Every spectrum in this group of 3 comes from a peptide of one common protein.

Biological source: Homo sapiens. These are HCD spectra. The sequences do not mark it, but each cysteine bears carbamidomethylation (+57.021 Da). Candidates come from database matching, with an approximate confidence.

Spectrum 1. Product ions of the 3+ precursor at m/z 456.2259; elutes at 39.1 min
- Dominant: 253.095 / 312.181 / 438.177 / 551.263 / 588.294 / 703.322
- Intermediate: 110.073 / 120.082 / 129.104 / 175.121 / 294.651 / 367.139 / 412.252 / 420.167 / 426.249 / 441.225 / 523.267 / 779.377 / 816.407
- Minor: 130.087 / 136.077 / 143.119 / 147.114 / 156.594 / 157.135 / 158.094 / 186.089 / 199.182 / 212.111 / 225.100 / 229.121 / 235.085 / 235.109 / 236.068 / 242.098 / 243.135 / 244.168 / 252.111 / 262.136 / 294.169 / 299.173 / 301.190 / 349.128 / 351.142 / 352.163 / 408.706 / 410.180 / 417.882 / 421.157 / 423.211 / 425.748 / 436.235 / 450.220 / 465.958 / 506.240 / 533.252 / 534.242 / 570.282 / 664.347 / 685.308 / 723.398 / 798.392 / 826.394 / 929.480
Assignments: b4 (438.177), y5 (703.322), y4 (588.294), y2 (312.181), b5 (551.263), b2 (253.095), immonium F (120.082), y3 (441.225), y6 (816.407), b3 (367.139), y1 (175.121), y4++ (294.651), b4-H2O (420.167), immonium H (110.073), b7 (779.377), a5 (523.267), y5-H2O (685.308), internal LD (229.121), y3-H2O (423.211), b5-H2O (533.252), a2 (225.100), y5++ (352.163), y6++ (408.706), internal NAI (299.173), y6-H2O (798.392), b6 (664.347), internal NA (186.089), b3-H2O (349.128), y1-NH3 (158.094), y2++ (156.594), b2-H2O (235.085), y10+++ (417.882), a4 (410.180), y2-H2O (294.169), internal HNAI (436.235), internal HN (252.111), y4-H2O (570.282), precursor-H2O+++ (450.220), y3-H2O++ (212.111)
Best hit: DHNAILDFEHR
Reliability: 0.99

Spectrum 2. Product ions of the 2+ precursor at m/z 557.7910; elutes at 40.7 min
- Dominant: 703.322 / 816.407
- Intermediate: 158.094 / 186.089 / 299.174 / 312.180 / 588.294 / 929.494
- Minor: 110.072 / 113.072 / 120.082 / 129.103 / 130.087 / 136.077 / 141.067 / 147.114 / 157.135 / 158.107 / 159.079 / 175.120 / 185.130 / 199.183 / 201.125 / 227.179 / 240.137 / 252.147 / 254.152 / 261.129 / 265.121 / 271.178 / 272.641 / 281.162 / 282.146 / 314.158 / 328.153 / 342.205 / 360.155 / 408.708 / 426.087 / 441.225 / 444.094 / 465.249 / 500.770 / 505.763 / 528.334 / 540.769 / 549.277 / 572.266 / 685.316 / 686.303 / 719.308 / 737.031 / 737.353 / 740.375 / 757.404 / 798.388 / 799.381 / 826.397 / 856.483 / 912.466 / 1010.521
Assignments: y6 (816.407), y5 (703.322), b2 (186.089), b3 (299.174), a2 (158.094), y4 (588.294), y7 (929.494), y2 (312.180), y1 (175.120), y6++ (408.708), internal IL-CO (199.183), b3-NH3 (282.146), immonium H (110.072), b3-H2O (281.162), immonium F (120.082), y3 (441.225), y7++ (465.249), a3 (271.178), internal AI-CO (157.135), precursor-NH3++ (549.277), internal IL (227.179), y6-NH3 (799.381), internal AI (185.130), y5-H2O (685.316), y8++ (500.770), y7-NH3 (912.466), internal ILD (342.205)
Best hit: NAILDFEHR
Reliability: 0.99

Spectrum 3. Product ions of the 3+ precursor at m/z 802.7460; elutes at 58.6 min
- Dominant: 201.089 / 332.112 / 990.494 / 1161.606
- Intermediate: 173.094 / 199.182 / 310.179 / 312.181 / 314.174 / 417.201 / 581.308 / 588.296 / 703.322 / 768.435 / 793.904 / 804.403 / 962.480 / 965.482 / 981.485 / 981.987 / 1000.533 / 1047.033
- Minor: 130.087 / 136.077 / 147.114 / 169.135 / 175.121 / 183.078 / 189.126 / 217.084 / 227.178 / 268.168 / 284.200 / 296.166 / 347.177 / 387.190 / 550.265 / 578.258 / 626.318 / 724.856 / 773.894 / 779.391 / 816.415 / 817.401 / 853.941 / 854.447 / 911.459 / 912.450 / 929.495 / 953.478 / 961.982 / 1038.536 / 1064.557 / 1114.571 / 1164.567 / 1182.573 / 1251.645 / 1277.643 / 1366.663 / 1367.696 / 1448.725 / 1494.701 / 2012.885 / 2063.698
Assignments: y17++ (990.494), b2 (201.089), y18++ (1047.033), b3 (314.174), y4 (588.296), y17-NH3++ (981.987), y13++ (804.403), a2 (173.094), y2 (312.181), internal II-CO (199.182), y5 (703.322), y17-H2O++ (981.485), y8 (1000.533), b2-H2O (183.078), y9 (1114.571), y6 (816.415), y10 (1251.645), internal TD (217.084), y15++ (911.459), y14++ M+1 (854.447), y1 (175.121), internal II (227.178), y10++ (626.318), y11 (1366.663), y7 (929.495), y14++ (853.941), y16-NH3++ (953.478), internal IIG (284.200), y16++ (961.982), b3-H2O (296.166), internal IGTD (387.190)
Best hit: EAIIGTDVLQDHNAILDFEHR
Reliability: 0.99

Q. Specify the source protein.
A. Retroviral-like aspartic protease 1 (ASPRV1, Q53RT3).

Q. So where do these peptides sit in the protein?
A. EAIIGTDVLQDHNAILDFEHR (281-301), DHNAILDFEHR (291-301), NAILDFEHR (293-301).

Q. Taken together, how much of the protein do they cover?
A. Coverage: 21 of 343 residues, 6%.